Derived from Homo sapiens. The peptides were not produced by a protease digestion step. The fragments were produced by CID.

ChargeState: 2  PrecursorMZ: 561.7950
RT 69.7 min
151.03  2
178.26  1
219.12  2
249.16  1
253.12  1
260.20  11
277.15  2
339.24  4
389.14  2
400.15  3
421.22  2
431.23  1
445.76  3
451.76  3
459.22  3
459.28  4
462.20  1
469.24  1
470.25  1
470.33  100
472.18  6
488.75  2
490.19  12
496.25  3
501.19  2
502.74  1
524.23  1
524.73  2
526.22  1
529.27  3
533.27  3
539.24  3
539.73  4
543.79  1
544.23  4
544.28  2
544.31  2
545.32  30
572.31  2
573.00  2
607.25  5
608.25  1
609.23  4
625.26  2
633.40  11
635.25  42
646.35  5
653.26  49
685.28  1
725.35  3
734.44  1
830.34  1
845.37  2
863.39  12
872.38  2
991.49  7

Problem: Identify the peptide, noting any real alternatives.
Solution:
- [Gln->pyro-Glu]-QYNTYPIKL	0.99

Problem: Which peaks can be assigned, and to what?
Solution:
y(2)+ 260.20
y(4)+ 470.33
y(5)+ 633.40
y(6)+ 734.44
b(3)+ 389.14
b(4)+ 490.19
b(5)+ 653.26
b(7)+ 863.39
b(8)+ 991.49
b(8)++ 496.25
b(4)-H2O+ 472.18
b(5)-H2O+ 635.25
a(4)+ 462.20
a(5)+ 625.26
int. PIK 339.24
Looks chimeric with: IYYDGLM[Oxidation]SF [z=2] - y(2)+ 253.12, b(2)+ 277.15, y(3)+ 400.15, y(6)+ 685.28, b(6)+ 725.35, b(7)+ 872.38